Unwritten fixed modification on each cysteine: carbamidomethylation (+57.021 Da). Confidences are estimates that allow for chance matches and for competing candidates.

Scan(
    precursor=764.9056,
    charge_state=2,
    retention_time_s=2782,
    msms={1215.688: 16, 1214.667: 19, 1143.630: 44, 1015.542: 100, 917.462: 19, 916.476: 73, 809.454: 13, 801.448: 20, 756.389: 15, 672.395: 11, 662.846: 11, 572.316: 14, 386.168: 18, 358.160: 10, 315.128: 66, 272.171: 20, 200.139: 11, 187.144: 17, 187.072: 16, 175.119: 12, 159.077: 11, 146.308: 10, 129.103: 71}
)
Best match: DAQAKVDELEAALR (confidence 99%)
PTMs: none
Chemical formula: C64H109N19O24
Intensity explained: 71%
Cleavages seen: 8 of 13
Order not shown by the fragments: D1-A2, L9-L13
Fragment annotation: 1015.542 is y9, 916.476 is y8, 315.128 is b3, 1143.630 is y10, 801.448 is y7, 1214.667 is y11, 386.168 is b4, 187.072 is b2, 756.389 is parent-NH3(2+), 572.316 is y10(2+), 175.119 is y1, 672.395 is y6, 200.139 is internal AK, 159.077 is a2, 358.160 is internal DEL

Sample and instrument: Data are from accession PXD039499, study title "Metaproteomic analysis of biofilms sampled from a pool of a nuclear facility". Biofilms were scraped from the walls of a nuclear facility storage pool at four locations. Each sample was analysed once by metaproteomics to identify taxa and compare the functions of the two main genera. Digestion of the proteins employed trypsin. Note that the instrument was Q Exactive HF.